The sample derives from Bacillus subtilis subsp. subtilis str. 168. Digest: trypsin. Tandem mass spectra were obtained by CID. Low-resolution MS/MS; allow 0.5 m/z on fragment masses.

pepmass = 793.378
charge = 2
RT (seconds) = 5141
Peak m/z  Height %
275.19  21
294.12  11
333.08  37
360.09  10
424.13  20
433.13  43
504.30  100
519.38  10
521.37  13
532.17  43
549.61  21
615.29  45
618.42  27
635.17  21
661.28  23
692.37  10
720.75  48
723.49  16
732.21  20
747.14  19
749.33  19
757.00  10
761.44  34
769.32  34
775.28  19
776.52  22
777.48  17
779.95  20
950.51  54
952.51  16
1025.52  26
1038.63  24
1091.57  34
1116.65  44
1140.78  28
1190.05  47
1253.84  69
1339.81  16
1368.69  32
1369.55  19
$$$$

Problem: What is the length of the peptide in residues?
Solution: A total of 13 residues.

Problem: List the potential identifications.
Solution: VFEM[Oxidation]IEEM[Oxidation]VIDAK (very strong)

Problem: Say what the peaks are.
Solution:
333.08: y3
692.37: y6
950.51: y8
532.17: y9++
1339.81: y11
1140.78: b9
1253.84: b10
1368.69: b11
618.42: b5-H2O
1369.55: b11 isotope